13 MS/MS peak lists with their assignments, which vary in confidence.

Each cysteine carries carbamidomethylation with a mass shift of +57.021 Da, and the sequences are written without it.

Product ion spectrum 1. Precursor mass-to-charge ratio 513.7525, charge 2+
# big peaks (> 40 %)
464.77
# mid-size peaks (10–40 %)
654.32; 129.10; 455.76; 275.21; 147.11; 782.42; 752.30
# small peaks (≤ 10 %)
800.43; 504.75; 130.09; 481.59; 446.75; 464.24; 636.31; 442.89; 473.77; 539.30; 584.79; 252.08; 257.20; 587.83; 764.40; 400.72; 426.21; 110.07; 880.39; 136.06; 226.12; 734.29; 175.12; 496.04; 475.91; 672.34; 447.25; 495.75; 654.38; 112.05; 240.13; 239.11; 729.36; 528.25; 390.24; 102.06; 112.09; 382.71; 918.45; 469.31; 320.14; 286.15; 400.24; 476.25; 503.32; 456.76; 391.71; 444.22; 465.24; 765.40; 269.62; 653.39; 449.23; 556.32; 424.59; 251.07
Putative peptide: unknown

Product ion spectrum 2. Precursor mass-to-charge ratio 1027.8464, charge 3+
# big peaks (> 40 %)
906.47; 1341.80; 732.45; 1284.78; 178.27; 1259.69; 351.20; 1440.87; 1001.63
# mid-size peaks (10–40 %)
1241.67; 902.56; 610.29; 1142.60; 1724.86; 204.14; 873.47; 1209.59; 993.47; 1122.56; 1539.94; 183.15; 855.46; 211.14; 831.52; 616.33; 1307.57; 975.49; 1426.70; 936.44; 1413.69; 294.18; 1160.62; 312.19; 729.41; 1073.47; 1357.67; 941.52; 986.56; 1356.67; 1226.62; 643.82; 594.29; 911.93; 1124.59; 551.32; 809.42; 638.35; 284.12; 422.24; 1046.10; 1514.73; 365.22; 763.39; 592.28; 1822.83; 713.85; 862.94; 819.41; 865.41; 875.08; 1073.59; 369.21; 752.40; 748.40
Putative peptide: KVDSSVLGSLSSVPLTGFSFS(+79.97)PGNSSLFGK
Match probability: 0.99
PTMs: phosphorylation on S21 | Calculated monoisotopic mass: 3080.5107 Da | Matched intensity: 50% | Bond coverage: 16 of 29 | Residues the ladder does not order: K1-V6, G8-S9, P14-F18, S19-F20, S26-L27, G29-K30
Assigned peaks: 204.14 -> y(2), 211.14 -> b(2)-NH3, 294.18 -> internal-PLT-H2O, 312.19 -> internal-PLT, 351.20 -> y(3), 369.21 -> internal-PLTG, 551.32 -> y(5), 616.33 -> b(6), 638.35 -> y(6), 729.41 -> b(7), 752.40 -> y(7), 809.42 -> y(8), 855.46 -> b(9)-H2O, 862.94 -> y(17)-H3PO4 2+, 873.47 -> b(9), 906.47 -> y(9), 911.93 -> y(17) 2+, 975.49 -> y(10)-H3PO4, 986.56 -> b(10), 1073.47 -> y(10), 1073.59 -> b(11), 1122.56 -> y(11)-H3PO4, 1142.60 -> b(12)-H2O, 1160.62 -> b(12), 1209.59 -> y(12)-H3PO4, 1241.67 -> b(13)-H2O, 1259.69 -> b(13), 1307.57 -> y(12), 1356.67 -> y(13)-H3PO4, 1357.67 -> b(27)-NH3 2+, 1413.69 -> y(14)-H3PO4, 1514.73 -> y(15)-H3PO4, 1724.86 -> y(17)-H3PO4, 1822.83 -> y(17)

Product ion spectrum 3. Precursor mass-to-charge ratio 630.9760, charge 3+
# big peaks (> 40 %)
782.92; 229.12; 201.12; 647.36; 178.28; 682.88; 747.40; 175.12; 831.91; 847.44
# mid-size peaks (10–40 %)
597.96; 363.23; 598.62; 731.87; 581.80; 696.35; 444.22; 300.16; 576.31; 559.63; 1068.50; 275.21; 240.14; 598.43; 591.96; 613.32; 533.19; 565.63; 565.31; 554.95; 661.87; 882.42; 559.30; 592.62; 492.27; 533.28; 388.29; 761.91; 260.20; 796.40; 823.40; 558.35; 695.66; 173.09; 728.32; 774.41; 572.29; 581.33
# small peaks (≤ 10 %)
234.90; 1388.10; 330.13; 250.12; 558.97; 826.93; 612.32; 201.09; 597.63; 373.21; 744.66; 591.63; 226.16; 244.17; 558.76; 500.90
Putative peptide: none found

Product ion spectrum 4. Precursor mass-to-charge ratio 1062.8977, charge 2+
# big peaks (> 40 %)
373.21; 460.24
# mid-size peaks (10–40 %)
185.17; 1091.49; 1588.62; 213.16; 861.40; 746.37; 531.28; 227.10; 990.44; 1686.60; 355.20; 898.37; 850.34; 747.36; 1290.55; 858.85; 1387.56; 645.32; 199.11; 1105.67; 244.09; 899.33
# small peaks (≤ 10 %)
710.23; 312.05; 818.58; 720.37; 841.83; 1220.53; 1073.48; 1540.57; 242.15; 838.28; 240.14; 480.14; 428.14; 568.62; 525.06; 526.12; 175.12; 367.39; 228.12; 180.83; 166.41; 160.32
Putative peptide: VLQDS(+79.97)DS(+79.97)ETEDTNASPEK
Match probability: 0.98
PTMs: phosphorylation on S5 and phosphorylation on S7 | Calculated monoisotopic mass: 2123.7821 Da | Matched intensity: 65% | Bond coverage: 10 of 17 | Residues the ladder does not order: V1-L2, Q3-S7, P16-K18
Assigned peaks: 185.17 -> a(2), 199.11 -> internal-PE-CO, 213.16 -> b(2), 227.10 -> internal-PE, 242.15 -> internal-LQ, 244.09 -> internal-QD, 355.20 -> y(3)-H2O, 373.21 -> y(3), 460.24 -> y(4), 526.12 -> internal-QDS(+79.97)D, 531.28 -> y(5), 645.32 -> y(6), 746.37 -> y(7), 747.36 -> y(7) M+1, 861.40 -> y(8), 990.44 -> y(9), 1073.48 -> y(10)-H2O, 1091.49 -> y(10), 1220.53 -> y(11), 1686.60 -> y(15)-H3PO4

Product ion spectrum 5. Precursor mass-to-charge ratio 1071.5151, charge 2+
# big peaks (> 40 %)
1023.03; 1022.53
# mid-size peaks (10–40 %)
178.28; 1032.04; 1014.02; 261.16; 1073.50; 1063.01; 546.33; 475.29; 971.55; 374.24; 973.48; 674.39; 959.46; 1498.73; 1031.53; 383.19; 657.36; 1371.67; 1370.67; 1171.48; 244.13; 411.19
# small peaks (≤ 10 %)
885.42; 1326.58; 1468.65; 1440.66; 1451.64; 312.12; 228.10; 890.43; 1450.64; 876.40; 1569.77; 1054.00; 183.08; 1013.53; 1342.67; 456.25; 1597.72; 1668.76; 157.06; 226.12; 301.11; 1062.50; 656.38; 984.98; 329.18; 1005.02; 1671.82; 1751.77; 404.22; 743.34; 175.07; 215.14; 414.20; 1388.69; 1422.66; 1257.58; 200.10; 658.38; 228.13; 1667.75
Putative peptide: SSSGLQSSRS(+79.97)NPSIQATLNK
Match probability: 0.60
Lower-ranked matches: SSSGLQSS(+79.97)RSNPSIQATLNK (0.15); SSSGLQS(+79.97)SRSNPSIQATLNK (0.15); SSS(+79.97)GLQSSRSNPSIQATLNK (0.05)
These differ only in where the modification sits.
Assigned peaks (first sequence): 157.06 -> b(2)-H2O, 175.07 -> b(2), 200.10 -> internal-QA, 215.14 -> internal-TL, 228.13 -> internal-LN, 244.13 -> y(2)-NH3, 261.16 -> y(2), 301.11 -> b(4)-H2O, 329.18 -> internal-LQS, 374.24 -> y(3), 414.20 -> b(5)-H2O, 475.29 -> y(4), 546.33 -> y(5), 656.38 -> y(6)-H2O, 657.36 -> y(6)-NH3, 674.39 -> y(6), 890.43 -> b(9), 959.46 -> b(10)-H3PO4, 971.55 -> y(9), 1022.53 -> precursor-H3PO4 2+, 1023.03 -> precursor-H3PO4 2+ M+1, 1062.50 -> precursor-H2O 2+, 1063.01 -> precursor-NH3 2+, 1073.50 -> b(11)-H3PO4, 1171.48 -> b(11), 1257.58 -> b(13)-H3PO4, 1370.67 -> b(14)-H3PO4, 1371.67 -> b(14)-H3PO4 M+1, 1440.66 -> a(14), 1450.64 -> b(14)-H2O, 1451.64 -> b(14)-H2O M+1, 1468.65 -> b(14), 1498.73 -> b(15)-H3PO4, 1569.77 -> b(16)-H3PO4, 1667.75 -> b(16), 1668.76 -> b(16) M+1, 1751.77 -> b(17)-NH3

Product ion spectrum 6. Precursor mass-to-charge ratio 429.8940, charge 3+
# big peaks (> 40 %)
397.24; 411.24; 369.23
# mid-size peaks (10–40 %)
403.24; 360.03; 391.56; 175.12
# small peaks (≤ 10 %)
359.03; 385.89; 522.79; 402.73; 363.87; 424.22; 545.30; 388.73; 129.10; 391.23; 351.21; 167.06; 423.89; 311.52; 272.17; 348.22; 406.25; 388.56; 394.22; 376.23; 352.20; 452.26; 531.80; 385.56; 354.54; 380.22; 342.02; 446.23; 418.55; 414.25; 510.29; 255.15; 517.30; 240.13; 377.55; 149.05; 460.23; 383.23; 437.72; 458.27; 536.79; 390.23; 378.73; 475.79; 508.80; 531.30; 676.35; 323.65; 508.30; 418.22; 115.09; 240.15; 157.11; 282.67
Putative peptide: KERPART(+79.97)PPR
Match probability: 0.99
PTMs: phosphorylation on T7 | Calculated monoisotopic mass: 1286.6609 Da | Matched intensity: 58% | Bond coverage: 4 of 9 | Residues the ladder does not order: K1-R3, P4-T7
Assigned peaks: 157.11 -> y(1)-H2O, 175.12 -> y(1), 240.13 -> b(2)-H2O, 255.15 -> y(2)-NH3, 272.17 -> y(2), 351.21 -> y(3)-H2O, 352.20 -> y(3)-NH3, 369.23 -> y(3), 388.73 -> y(7)-H3PO4 2+, 397.24 -> precursor-H3PO4 3+, 411.24 -> b(7)-H3PO4 2+, 414.25 -> b(3), 423.89 -> precursor-H2O 3+, 424.22 -> precursor-NH3 3+, 437.72 -> y(7) 2+, 452.26 -> y(4)-H3PO4, 460.23 -> b(7) 2+, 508.30 -> b(9)-H3PO4 2+, 508.80 -> b(9)-H3PO4 2+ M+1, 531.30 -> y(9)-H3PO4 2+

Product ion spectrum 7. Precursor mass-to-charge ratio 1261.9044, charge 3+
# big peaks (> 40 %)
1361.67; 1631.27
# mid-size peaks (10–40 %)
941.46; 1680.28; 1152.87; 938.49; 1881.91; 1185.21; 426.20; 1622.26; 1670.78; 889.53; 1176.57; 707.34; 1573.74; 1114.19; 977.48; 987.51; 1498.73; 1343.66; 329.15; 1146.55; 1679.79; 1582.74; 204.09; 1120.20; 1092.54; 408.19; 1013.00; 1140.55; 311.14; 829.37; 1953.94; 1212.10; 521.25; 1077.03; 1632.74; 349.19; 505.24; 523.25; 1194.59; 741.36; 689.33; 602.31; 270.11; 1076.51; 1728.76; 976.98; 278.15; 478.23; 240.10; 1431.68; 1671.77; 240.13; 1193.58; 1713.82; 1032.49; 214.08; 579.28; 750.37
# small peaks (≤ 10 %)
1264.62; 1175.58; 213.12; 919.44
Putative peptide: unassigned

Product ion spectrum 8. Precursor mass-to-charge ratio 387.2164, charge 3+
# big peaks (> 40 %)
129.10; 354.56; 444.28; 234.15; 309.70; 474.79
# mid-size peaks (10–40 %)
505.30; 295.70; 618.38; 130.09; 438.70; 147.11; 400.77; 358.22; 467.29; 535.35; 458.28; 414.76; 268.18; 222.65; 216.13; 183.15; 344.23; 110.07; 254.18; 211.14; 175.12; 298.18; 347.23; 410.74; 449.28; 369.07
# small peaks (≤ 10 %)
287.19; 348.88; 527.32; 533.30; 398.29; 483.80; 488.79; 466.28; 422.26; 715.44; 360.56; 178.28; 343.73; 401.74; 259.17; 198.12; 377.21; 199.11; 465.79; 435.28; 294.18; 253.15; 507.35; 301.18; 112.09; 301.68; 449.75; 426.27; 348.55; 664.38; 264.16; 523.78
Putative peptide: IKRHT(+79.97)PLSK
Match probability: 0.99
PTMs: phosphorylation on T5 | Calculated monoisotopic mass: 1158.6274 Da | Matched intensity: 69% | Bond coverage: 7 of 8 | Residues the ladder does not order: K2-R3
Assigned peaks: 110.07 -> immonium H, 112.09 -> immonium R-NH3, 129.10 -> y(1)-H2O, 130.09 -> y(1)-NH3, 147.11 -> y(1), 183.15 -> internal-PL-CO, 211.14 -> internal-PL, 216.13 -> y(2)-H2O, 222.65 -> y(4) 2+, 234.15 -> y(2), 259.17 -> b(4)-H2O 2+, 264.16 -> y(5)-H3PO4 2+, 268.18 -> b(4) 2+, 298.18 -> internal-PLS, 309.70 -> b(5)-H3PO4 2+, 347.23 -> y(3), 354.56 -> precursor-H3PO4 3+, 358.22 -> b(6)-H3PO4 2+, 398.29 -> b(3), 410.74 -> y(7)-H3PO4 2+, 414.76 -> b(7)-H3PO4 2+, 422.26 -> internal-KRH, 426.27 -> y(4)-H2O, 444.28 -> y(4), 458.28 -> b(8)-H3PO4 2+, 474.79 -> y(8)-H3PO4 2+, 507.35 -> a(4), 523.78 -> y(8) 2+, 527.32 -> y(5)-H3PO4, 535.35 -> b(4), 618.38 -> b(5)-H3PO4, 664.38 -> y(6)-H3PO4, 715.44 -> b(6)-H3PO4

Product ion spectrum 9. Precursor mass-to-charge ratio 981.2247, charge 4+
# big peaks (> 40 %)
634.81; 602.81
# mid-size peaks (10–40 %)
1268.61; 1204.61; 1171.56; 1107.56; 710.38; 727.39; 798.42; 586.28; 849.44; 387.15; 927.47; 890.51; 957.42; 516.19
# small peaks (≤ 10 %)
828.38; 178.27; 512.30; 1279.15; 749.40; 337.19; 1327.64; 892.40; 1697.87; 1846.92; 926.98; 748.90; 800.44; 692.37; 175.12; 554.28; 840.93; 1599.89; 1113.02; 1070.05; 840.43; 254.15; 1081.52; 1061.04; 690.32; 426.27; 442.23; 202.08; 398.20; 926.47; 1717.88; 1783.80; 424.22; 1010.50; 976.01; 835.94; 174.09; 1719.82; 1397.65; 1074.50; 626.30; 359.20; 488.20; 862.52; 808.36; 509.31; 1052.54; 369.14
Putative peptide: no peptide assigned

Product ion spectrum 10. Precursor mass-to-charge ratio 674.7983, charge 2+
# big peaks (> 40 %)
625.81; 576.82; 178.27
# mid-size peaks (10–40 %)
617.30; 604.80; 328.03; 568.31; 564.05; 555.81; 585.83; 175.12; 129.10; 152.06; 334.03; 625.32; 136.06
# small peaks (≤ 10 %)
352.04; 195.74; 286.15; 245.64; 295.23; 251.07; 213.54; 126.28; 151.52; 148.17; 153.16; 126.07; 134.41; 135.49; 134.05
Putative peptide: unidentified

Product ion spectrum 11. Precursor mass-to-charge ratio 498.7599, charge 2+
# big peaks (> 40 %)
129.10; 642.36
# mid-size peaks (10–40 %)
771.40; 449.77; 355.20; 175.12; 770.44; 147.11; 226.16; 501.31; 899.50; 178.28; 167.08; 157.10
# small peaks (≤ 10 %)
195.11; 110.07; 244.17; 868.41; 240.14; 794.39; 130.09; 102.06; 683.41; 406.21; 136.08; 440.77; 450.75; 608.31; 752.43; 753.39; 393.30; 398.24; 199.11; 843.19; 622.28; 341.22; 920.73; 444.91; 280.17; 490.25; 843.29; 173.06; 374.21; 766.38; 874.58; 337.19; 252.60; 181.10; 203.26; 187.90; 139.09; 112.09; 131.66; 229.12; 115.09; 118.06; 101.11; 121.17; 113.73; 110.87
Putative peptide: KSLS(+79.97)PSGLK
Match probability: 0.95
PTMs: phosphorylation on S4 | Calculated monoisotopic mass: 995.5053 Da | Matched intensity: 39% | Bond coverage: 3 of 8 | Residues the ladder does not order: S2-S4, P5-L8
Assigned peaks: 101.11 -> a(1), 129.10 -> y(1)-H2O, 130.09 -> y(1)-NH3, 147.11 -> y(1), 199.11 -> b(2)-NH3, 355.20 -> internal-PSGL, 398.24 -> b(4)-H3PO4, 449.77 -> precursor-H3PO4 2+, 490.25 -> precursor-NH3 2+, 501.31 -> y(5), 683.41 -> y(7)-H3PO4, 752.43 -> b(8)-H3PO4, 770.44 -> y(8)-H3PO4, 868.41 -> y(8)

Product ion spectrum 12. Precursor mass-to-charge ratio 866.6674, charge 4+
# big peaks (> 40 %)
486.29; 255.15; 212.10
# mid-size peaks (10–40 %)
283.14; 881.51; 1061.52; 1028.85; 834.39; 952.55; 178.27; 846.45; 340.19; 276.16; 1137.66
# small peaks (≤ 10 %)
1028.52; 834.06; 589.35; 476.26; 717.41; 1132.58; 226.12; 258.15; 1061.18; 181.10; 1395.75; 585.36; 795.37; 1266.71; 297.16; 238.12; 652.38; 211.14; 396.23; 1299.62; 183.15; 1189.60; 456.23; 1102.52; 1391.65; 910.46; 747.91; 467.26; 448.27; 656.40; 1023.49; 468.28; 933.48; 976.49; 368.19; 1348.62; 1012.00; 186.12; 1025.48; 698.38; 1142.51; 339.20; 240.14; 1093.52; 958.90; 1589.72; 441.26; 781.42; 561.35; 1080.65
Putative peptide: unassigned

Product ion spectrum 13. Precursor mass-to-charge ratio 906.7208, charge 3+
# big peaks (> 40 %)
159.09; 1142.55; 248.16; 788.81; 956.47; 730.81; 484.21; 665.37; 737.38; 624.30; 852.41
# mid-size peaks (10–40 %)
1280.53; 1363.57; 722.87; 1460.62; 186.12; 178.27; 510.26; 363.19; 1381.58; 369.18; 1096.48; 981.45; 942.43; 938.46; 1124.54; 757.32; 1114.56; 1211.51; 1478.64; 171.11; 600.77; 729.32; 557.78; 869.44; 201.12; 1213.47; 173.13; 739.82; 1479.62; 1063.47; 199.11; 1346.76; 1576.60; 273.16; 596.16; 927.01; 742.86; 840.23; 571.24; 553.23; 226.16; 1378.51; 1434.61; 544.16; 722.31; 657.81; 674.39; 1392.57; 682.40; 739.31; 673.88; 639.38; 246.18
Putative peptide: LSGKPGVDDSWPTS(+79.97)DDEDLNFDTK
Match probability: 0.95
Lower-ranked matches: LSGKPGVDDSWPT(+79.97)SDDEDLNFDTK (0.05)
These differ only in where the modification sits.
PTMs: phosphorylation on S14 | Calculated monoisotopic mass: 2717.1382 Da | Matched intensity: 66% | Bond coverage: 15 of 23 | Residues the ladder does not order: L1-S2, G3-V7, P12-T13, T23-K24
Assigned peaks (first sequence): 159.09 -> immonium W, 171.11 -> internal-PT-CO, 173.13 -> a(2), 186.12 -> internal-GK, 199.11 -> internal-PT, 201.12 -> b(2), 226.16 -> internal-KP, 248.16 -> y(2), 273.16 -> internal-SGK, 363.19 -> y(3), 369.18 -> internal-PGVD, 484.21 -> internal-PGVDD, 510.26 -> y(4), 571.24 -> internal-PGVDDS, 596.16 -> internal-PTS(+79.97)DD, 624.30 -> y(5), 639.38 -> b(7), 737.38 -> y(6), 739.82 -> y(13)-H3PO4 2+, 788.81 -> y(13) 2+, 852.41 -> y(7), 869.44 -> b(9), 938.46 -> b(10)-H2O, 956.47 -> b(10), 981.45 -> y(8), 1096.48 -> y(9), 1114.56 -> a(11), 1124.54 -> b(11)-H2O, 1142.55 -> b(11), 1211.51 -> y(10), 1280.53 -> y(11)-H3PO4, 1378.51 -> y(11), 1381.58 -> y(12)-H3PO4, 1478.64 -> y(13)-H3PO4, 1479.62 -> y(13)-H3PO4 M+1, 1576.60 -> y(13)

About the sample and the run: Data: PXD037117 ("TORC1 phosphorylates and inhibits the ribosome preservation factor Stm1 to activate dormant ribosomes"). Species in the dataset: Saccharomyces cerevisiae and Homo sapiens. The instrument used was Orbitrap Fusion Lumos.